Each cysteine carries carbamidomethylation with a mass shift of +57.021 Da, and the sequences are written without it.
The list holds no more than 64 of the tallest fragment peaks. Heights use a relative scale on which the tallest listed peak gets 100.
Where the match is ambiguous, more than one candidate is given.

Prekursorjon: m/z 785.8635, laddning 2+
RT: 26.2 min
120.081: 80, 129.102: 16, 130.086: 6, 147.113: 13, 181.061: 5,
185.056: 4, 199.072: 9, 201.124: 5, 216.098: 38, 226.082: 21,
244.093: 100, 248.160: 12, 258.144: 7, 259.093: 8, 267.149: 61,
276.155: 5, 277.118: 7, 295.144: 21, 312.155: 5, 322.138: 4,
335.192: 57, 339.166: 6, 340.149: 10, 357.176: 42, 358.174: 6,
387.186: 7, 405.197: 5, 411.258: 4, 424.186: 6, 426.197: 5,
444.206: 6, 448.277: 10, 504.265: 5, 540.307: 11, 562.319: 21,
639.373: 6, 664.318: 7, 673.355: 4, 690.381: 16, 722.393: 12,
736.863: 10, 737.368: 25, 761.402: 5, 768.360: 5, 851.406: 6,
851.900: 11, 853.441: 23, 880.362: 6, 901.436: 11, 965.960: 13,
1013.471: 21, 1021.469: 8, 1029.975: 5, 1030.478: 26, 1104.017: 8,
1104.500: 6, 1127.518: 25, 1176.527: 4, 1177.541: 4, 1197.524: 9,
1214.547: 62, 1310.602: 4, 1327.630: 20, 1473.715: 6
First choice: NELSNCYQNISTK
Conf.: 99%
Alternatives: -
Chemical formula: C64H103N19O25S; Calculated mass: 1569.7093 Da; Mass error: +2.0 ppm; Bond coverage: 11 of 12; Protein match: DUF19 domain-containing protein (PSYICH_LOCUS6243, A0A9P0GD46); Location: 578-590; Residues the ladder does not order: N1-E2
Annotated peaks:
m/z 244.093: b2
m/z 1214.547: y10
m/z 335.192: y3
m/z 357.176: b3
m/z 216.098: a2
m/z 1127.518: y9
m/z 853.441: y7
m/z 562.319: y5
m/z 226.082: b2-H2O
m/z 1013.471: y8
m/z 1327.630: y11
m/z 690.381: y6
m/z 129.102: y1-H2O
m/z 147.113: y1
m/z 248.160: y2
m/z 448.277: y4
m/z 340.149: b3-NH3
m/z 1197.524: y10-NH3
m/z 664.318: y11++
m/z 444.206: b4
m/z 130.086: y1-NH3
m/z 339.166: b3-H2O
m/z 426.197: b4-H2O
m/z 201.124: int(LS)
m/z 1310.602: y11-NH3
m/z 673.355: y6-NH3
Another precursor seems to contribute: FFEEVNDPAKNDADEKVEEK (3+), giving y2 276.155, b2 295.144, y3 405.197, b3 424.186, y4 504.265, y6 761.402

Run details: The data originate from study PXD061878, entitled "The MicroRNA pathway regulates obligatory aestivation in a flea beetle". Sample species: Psylliodes chrysocephalus. Recorded for this sample: material: whole body, adult females (pool of 4). For digestion, trypsin was used. Acquisition details: instrument Q Exactive, fragmentation HCD.